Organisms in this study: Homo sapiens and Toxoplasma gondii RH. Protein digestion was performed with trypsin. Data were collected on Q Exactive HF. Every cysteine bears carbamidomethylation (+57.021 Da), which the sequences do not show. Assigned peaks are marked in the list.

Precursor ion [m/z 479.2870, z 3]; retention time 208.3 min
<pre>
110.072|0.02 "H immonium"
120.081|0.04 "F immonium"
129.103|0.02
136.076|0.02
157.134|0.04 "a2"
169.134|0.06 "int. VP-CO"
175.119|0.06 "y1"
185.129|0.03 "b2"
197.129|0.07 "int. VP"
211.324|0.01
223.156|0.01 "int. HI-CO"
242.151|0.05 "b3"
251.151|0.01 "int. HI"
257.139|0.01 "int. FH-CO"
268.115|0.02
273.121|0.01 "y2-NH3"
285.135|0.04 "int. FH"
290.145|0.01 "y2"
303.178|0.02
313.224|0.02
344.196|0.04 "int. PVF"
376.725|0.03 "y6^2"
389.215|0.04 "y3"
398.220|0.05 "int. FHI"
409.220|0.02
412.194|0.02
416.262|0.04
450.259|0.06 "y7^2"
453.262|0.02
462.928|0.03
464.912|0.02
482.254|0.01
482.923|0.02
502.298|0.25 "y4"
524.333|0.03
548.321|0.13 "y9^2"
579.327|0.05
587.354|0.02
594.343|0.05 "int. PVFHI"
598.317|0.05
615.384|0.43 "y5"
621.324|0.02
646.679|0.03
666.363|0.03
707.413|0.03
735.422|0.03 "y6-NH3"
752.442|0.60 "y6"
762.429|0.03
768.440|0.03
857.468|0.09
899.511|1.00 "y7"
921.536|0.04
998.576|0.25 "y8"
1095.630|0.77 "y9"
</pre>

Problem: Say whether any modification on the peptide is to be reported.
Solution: No.

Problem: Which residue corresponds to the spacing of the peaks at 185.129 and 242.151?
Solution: The interval measures 57.022 and matches glycine (G), residue mass 57.021.

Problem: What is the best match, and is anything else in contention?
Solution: {"IAGVPVFHILVDR": 0.99}

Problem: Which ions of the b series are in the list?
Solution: b2 and b3.

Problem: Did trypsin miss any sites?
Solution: No, none.

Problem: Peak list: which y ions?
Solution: y1, y2, y3, y4, y5, y6, y7, y8 and y9.

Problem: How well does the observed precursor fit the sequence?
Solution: With a calculated m/z of 479.2855, the error comes to +3.1 ppm.